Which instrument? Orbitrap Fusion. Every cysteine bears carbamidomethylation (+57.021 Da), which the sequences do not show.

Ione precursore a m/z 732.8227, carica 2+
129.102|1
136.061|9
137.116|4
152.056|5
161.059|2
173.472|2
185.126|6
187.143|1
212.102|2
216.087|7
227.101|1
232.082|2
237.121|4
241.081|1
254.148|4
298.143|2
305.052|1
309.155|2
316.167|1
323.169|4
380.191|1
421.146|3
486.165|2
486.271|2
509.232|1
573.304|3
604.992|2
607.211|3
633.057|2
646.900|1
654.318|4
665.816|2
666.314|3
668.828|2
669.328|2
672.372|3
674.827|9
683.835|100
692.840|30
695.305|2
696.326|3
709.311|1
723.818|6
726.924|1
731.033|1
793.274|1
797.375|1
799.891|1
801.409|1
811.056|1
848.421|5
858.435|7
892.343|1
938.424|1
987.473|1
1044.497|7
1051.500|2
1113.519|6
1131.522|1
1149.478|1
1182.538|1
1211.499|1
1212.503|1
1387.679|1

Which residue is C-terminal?
Arginine (R)

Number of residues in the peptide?
Length: 13 residues.

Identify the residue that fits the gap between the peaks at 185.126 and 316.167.
The step is 131.041; methionine (M) has residue mass 131.040 and matches it.

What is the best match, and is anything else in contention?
{"SR[+10.0083]S[+79.9663]GEGEVSGLMR[+10.0083]": "98%"}

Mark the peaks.
185.126 y1
237.121 b2-17
254.148 b2
316.167 y2
323.169 b3-98
380.191 b4-98
421.146 b3
486.271 y4
509.232 b5-98
573.304 y5
607.211 b5
672.372 y6
683.835 precursor-98^2
723.818 precursor-18^2
793.274 b7
801.409 y7
858.435 y8
892.343 b8
938.424 b10-98
987.473 y9
1044.497 y10
1051.500 b11-98
1113.519 y11-98
1149.478 b11
1182.538 b12-98
1211.499 y11
1212.503 y11 isotope

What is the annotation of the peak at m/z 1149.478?
Peak m/z 1149.478 -> b11: the first 11 residues (SRSGEGEVSGL), charge 1+.

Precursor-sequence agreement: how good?
The m/z calculates to 732.8244, so the error is -2.3 ppm.